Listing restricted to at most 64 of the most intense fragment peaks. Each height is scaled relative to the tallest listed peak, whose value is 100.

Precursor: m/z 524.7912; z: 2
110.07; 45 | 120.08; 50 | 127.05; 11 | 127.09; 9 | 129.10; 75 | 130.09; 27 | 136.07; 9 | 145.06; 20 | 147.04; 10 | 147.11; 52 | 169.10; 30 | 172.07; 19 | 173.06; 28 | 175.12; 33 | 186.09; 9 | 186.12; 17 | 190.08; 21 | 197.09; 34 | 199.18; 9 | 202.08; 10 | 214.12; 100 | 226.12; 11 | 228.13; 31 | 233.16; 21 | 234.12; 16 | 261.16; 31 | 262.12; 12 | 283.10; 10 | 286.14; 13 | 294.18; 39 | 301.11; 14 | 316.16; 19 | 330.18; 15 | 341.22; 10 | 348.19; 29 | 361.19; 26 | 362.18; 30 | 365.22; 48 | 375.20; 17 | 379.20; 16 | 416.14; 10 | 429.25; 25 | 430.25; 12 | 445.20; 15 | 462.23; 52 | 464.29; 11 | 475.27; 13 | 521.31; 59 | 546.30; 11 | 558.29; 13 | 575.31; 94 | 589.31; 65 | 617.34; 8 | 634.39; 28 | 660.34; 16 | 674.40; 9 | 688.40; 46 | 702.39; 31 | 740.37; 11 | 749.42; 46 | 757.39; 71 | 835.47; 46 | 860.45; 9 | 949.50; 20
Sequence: VNFIINSNK
Est. probability: 99%
PTMs: none
Precursor error: -3.3 ppm
Bonds covered: 8 of 8
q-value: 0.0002
Observed mass: 1047.568 Da
Ions assigned:
m/z 147.11: y1
m/z 261.16: y2
m/z 348.19: y3
m/z 462.23: y4
m/z 575.31: y5
m/z 688.40: y6
m/z 835.47: y7
m/z 949.50: y8
m/z 214.12: b2
m/z 361.19: b3
m/z 129.10: y1-H2O
m/z 130.09: y1-NH3
m/z 330.18: y3-H2O
m/z 445.20: y4-NH3
m/z 558.29: y5-NH3
m/z 197.09: b2-NH3
m/z 186.12: a2
m/z 341.22: internal IIN
m/z 375.20: internal NFI
m/z 120.08: imm(F)

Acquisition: The protease used was trypsin. The measurements used Orbitrap Exploris 480 as the mass spectrometer and HCD for fragmentation.